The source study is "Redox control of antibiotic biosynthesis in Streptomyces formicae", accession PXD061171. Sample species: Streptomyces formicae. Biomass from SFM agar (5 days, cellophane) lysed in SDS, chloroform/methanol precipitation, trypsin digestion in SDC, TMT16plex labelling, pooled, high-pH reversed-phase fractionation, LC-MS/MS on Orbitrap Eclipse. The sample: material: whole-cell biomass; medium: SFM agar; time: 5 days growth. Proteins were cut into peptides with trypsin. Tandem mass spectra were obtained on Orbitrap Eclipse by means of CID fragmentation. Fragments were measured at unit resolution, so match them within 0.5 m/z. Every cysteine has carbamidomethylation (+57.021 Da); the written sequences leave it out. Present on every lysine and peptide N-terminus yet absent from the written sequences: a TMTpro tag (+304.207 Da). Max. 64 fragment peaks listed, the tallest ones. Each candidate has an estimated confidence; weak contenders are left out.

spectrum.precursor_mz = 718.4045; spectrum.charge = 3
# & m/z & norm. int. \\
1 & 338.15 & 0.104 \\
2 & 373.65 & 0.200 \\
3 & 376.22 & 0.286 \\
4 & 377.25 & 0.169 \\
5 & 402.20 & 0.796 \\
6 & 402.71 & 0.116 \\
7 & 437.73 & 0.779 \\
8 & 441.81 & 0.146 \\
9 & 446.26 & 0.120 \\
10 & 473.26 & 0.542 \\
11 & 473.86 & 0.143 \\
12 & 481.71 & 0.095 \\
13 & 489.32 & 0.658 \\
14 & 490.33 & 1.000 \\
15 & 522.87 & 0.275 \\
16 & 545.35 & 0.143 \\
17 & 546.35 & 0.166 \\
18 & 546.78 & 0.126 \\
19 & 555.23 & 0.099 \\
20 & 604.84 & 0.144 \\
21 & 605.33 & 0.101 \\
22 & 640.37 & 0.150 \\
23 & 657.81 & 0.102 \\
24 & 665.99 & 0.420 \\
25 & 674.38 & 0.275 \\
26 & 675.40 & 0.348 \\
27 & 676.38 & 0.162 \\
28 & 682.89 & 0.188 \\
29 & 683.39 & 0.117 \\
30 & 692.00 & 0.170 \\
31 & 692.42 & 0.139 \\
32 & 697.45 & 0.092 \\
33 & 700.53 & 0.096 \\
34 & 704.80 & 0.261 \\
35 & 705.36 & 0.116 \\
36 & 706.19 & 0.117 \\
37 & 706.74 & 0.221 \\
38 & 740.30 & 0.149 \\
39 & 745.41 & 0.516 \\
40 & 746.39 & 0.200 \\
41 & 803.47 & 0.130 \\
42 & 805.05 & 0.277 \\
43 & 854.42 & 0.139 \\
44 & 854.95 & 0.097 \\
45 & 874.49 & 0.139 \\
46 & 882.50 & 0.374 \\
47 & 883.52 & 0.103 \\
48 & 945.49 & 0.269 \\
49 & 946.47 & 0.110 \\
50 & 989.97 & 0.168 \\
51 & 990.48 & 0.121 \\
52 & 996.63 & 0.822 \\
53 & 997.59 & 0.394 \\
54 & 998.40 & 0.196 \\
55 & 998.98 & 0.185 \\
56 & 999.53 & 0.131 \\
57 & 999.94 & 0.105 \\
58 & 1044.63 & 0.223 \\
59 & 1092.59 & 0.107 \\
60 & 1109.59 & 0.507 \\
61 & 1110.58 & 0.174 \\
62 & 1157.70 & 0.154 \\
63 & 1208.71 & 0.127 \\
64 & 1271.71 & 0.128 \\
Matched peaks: {"b1+": 376.22, "b6++": 402.20, "b7++": 437.73, "y8++": 441.81, "y4+": 446.26, "b8++": 473.26, "b9++": 522.87, "y5+": 545.35, "b3+": 546.35, "y10++": 555.23, "y11++": 604.84, "y12++": 640.37, "y6+": 674.38, "b4+": 675.40, "b4+ M+1": 676.38, "b12++": 705.36, "b13++ or y15++": 740.30, "y7+": 745.41, "b6+": 803.47, "b14++": 805.05, "b15++": 854.95, "b7+": 874.49, "y8+": 882.50, "y8+ M+1": 883.52, "b8+": 945.49, "b8+ M+1": 946.47, "b18++": 989.97, "y9+": 996.63, "y9+ M+1": 997.59, "b9+": 1044.63, "y10-NH3+": 1092.59, "y10+": 1109.59, "y10+ M+1": 1110.58, "b10+": 1157.70, "y11+": 1208.71, "b11+": 1271.71}
Peptide: AAVEAGAAVLNHAEVTGLR
Conf.: confident, 99%
Other candidates: none
PTMs: only the fixed ones; Elemental formula: C87[13C]7H158N26[15N]2O29; Calculated mass: 2152.1925 Da; Mass error: -0.4 ppm; Explained intensity: 63%; Cleavages seen: 14 of 18; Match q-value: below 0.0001; Protein: Aerobic glycerol-3-phosphate dehydrogenase (KY5_1464, A0A291Q4E6); Location: 199-217; Protein's organism: Streptomyces formicae; Precursor neutral mass: 2152.192 Da